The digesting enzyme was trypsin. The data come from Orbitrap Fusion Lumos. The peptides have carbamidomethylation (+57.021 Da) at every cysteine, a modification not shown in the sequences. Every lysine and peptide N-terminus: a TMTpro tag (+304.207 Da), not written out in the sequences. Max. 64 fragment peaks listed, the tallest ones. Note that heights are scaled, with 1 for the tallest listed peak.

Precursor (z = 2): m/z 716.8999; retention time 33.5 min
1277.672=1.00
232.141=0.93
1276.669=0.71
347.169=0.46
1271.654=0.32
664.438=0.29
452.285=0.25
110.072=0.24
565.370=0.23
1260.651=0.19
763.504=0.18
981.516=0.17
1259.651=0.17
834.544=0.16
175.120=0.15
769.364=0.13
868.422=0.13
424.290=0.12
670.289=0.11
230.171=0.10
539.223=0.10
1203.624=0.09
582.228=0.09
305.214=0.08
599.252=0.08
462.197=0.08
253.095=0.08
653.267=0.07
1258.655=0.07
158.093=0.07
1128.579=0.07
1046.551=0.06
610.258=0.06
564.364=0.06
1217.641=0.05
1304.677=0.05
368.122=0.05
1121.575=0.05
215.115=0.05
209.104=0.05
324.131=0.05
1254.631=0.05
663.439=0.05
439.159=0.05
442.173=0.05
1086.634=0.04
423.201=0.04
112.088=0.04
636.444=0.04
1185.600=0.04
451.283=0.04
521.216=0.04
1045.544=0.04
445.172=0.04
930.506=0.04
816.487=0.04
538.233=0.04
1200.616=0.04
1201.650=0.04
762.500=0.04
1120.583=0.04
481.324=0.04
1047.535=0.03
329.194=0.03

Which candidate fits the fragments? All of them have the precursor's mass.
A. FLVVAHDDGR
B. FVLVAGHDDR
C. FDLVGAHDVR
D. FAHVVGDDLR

Option A: FLVVAHDDGR. Matched ions (b and y): 15 for A, 10 for B, 4 for C and 4 for D.

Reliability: 99%
Interpreted peaks: 232.141 -> y2; 347.169 -> y3; 664.438 -> b3; 452.285 -> b1; 110.072 -> immonium H; 565.370 -> b2; 763.504 -> b4; 981.516 -> y9; 834.544 -> b5; 175.120 -> y1; 769.364 -> y7; 424.290 -> a1; 670.289 -> y6; 582.228 -> y5-NH3; 305.214 -> intact tag; 599.252 -> y5; 462.197 -> y4; 253.095 -> internal-HD; 653.267 -> y6-NH3; 158.093 -> y1-NH3; 368.122 -> internal-HDD; 215.115 -> y2-NH3; 209.104 -> internal-AH; 324.131 -> internal-AHD; 439.159 -> internal-AHDD; 1086.634 -> b7; 423.201 -> internal-VAHD; 112.088 -> immonium R-NH3; 636.444 -> a3; 445.172 -> y4-NH3; 1201.650 -> b8